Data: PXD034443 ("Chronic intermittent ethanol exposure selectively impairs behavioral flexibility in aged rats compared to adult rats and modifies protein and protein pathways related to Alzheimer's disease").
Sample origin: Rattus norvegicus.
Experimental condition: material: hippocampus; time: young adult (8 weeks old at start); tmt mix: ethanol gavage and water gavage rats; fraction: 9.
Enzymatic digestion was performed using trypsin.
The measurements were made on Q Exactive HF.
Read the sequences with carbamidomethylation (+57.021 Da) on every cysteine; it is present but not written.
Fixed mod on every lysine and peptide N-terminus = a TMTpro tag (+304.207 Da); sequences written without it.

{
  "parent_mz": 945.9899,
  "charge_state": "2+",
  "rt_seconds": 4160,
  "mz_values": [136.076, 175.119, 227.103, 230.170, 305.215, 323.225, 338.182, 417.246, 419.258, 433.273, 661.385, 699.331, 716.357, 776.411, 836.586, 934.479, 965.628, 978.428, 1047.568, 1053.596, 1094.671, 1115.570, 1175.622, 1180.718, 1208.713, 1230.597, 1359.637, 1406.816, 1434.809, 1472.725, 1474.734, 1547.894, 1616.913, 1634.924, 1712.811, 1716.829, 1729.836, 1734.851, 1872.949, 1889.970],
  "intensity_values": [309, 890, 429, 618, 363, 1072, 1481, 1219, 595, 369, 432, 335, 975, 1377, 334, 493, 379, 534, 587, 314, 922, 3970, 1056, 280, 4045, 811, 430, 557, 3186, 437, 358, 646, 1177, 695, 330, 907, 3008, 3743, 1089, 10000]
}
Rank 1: NLEN(+0.98)GTLQPSDLER
Assignment confidence: secure
Mods: deamidation on N4
Calculated mass: 1889.9655 Da
Explained intensity: 28%
Bond coverage: 9 of 13
Protein match: Serine/threonine-protein kinase 24 (Stk24, B0LT89)
Position in protein: 336-349
Taxon: Rattus norvegicus
Observed mass: 1889.965 Da
Order taken from the database: G5-T6, P9-D11, L12-E13
Fragment matches:
175.119	y1 +R
417.246	y3 +LE
716.357	y6 +PSD
1115.570	y10
1230.597	y11 +N(+0.98)
1359.637	y12 +E
1472.725	y13 +L
419.258	b1 +N
661.385	b3 +LE
776.411	b4 +N(+0.98)
934.479	b6 +GT
1047.568	b7 +L
1175.622	b8 +Q
1474.734	b11 +PSD
699.331	y6-NH3
305.215	cleaved tag